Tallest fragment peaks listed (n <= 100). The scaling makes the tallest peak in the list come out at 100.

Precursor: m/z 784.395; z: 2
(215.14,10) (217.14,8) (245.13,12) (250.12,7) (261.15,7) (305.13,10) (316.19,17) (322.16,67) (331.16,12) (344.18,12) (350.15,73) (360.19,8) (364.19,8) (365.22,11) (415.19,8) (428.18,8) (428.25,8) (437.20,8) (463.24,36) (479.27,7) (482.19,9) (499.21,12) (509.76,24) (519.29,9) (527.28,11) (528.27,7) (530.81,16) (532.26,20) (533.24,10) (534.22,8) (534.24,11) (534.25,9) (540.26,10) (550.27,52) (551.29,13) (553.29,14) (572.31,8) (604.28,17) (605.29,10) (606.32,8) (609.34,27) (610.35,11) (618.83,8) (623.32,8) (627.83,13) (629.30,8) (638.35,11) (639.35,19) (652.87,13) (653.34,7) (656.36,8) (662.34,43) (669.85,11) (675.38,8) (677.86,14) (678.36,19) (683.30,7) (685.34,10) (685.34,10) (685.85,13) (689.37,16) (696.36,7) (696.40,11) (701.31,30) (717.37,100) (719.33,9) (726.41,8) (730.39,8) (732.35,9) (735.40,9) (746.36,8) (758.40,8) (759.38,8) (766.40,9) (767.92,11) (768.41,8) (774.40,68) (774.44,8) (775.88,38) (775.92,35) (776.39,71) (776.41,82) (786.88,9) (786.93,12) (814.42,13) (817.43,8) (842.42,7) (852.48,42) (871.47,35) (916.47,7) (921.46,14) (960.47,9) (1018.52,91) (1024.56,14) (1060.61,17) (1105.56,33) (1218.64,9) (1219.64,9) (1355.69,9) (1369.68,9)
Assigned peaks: 261.15 y2, 774.40 y7, 921.46 y8, 1018.52 y9, 509.76 y9(2+), 1105.56 y10, 553.29 y10(2+), 1218.64 y11, 350.15 b2, 463.24 b3, 550.27 b4, 572.31 y5-H2O, 532.26 b4-H2O, 629.30 b5-H2O, 960.47 b8-H2O, 322.16 a2, 775.88 prec-NH3(2+), 364.19 internal YLS, 1219.64 y11 M+1
Peptide: WYLSPFPSTEVNK
Match probability: 99%
Intensity explained: 33%
Bonds covered: 6 of 12
Order not shown by the fragments: W1-Y2, P7-V11, N12-K13

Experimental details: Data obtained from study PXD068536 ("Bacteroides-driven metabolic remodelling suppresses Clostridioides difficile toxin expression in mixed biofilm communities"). The origin of the sample is Phocaeicola dorei CL02T00C15. Experimental condition: strain: CL02T00C15; medium: SAB+ broth. Protease used: trypsin. Measurements were performed with timsTOF Pro as the instrument.